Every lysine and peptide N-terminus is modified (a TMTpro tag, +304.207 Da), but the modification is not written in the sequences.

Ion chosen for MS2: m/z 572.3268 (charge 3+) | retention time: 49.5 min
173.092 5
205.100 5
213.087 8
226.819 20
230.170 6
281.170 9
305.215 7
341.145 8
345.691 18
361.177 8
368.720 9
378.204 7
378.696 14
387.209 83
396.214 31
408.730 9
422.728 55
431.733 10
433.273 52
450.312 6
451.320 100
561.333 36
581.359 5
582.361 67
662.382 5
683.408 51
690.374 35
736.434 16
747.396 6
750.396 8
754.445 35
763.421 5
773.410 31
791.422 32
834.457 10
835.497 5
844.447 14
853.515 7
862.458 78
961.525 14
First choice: QQETAVATMK
Conf.: 99%
Other contenders: none
Share of listed intensity explained: 64%; Bond coverage: 9 of 9; Neutral mass: 1713.959 Da; Residues whose order the peaks leave open: none
Ion assignments:
173.092	TA internal
305.215	tag ion
368.720	y(4)-H2O++
433.273	b(1)
451.320	y(1)
561.333	b(2)
582.361	y(2)
662.382	a(3)
683.408	y(3)
690.374	b(3)
736.434	y(4)-H2O
754.445	y(4)
773.410	b(4)-H2O
791.422	b(4)
835.497	y(5)-H2O
844.447	b(5)-H2O
853.515	y(5)
862.458	b(5)
961.525	b(6)

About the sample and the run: The digesting enzyme was trypsin. These spectra were measured on Orbitrap Fusion Lumos.